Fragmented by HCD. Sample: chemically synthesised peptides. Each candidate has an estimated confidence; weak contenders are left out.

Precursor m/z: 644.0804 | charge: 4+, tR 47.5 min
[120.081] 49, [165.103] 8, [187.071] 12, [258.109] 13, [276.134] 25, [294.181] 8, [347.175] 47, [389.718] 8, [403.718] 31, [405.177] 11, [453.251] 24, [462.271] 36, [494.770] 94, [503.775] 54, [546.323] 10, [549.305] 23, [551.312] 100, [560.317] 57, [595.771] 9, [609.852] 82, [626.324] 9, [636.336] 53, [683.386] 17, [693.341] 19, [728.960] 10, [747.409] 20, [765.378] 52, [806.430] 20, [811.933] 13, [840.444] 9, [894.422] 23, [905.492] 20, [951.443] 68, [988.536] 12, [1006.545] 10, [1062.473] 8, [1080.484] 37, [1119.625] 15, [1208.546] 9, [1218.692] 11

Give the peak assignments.
551.312	b10-H2O²⁺
494.770	b9-H2O²⁺
609.852	b11²⁺
951.443	y9
560.317	b10²⁺
503.775	b9²⁺
636.336	y6
765.378	y7
120.081	immonium F
347.175	b6²⁺
1080.484	y10
462.271	y4
403.718	b7²⁺
276.134	internal FQ
453.251	b8²⁺
894.422	y8
549.305	y5
806.430	b7
905.492	b8
747.409	b13²⁺
693.341	b6
683.386	b12²⁺
1119.625	b10
811.933	b14²⁺
258.109	internal QE
187.071	internal EG
988.536	b9-H2O
1218.692	b11
405.177	internal FQE
1006.545	b9
840.444	b15²⁺
595.771	y11-H2O²⁺
1208.546	y11
294.181	y2
1062.473	y10-H2O

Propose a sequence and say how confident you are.
RHIGNDIVTIVFQEGEESSPAFK
Match confidence: 99%

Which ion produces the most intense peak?
m/z 551.312 is b10-H2O²⁺: the first 10 residues (RHIGNDIVTI), charge 2+ after loss of water.

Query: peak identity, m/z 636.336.
The peak at m/z 636.336 belongs to y6, i.e. the last 6 residues (SSPAFK), charge 1+.

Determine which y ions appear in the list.
y2, y4, y5, y6, y7, y8, y9, y10 and y11.

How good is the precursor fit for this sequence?
m/z calculated: 644.0803. Resulting error: +0.1 ppm.